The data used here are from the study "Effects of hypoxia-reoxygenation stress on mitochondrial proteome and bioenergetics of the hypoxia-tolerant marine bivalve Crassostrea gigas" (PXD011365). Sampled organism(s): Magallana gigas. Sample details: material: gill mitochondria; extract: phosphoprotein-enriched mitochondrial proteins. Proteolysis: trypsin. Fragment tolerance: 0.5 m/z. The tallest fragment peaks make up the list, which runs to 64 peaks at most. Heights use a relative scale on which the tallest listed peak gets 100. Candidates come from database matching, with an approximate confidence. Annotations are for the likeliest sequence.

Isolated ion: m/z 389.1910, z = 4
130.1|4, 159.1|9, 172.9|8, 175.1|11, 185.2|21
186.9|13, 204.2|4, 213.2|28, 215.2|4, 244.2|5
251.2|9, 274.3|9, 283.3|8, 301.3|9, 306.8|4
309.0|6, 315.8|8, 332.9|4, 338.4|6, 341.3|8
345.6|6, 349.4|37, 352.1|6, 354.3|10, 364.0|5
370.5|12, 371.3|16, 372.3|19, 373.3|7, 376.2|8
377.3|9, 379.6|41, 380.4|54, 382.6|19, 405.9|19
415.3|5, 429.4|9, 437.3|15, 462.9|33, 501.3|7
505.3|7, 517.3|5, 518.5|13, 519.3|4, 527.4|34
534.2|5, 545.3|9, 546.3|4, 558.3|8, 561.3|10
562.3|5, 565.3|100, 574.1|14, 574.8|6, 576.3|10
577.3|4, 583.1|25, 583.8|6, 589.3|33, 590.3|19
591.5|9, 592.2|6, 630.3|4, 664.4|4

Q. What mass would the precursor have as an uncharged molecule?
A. Multiplying (m/z − 1.00728) by 4 gives a neutral mass of 1552.735 Da.

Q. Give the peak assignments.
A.
mz,ion
204.2,y2
349.4,y6^2+
405.9,y7^2+
462.9,y8^2+
527.4,y9^2+
244.2,b2
372.3,b4
501.3,b5
251.2,b5^2+
630.3,b6
429.4,b8^2+
301.3,b3 or y3-H2O
373.3,b4 M+1

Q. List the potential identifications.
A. KDGAEENLSKYDGK
How sure: firm, 99%

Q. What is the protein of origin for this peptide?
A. Calnexin (A0A8W8L8I4), residues 133 to 146 (not unique: other genes encoding it, 8).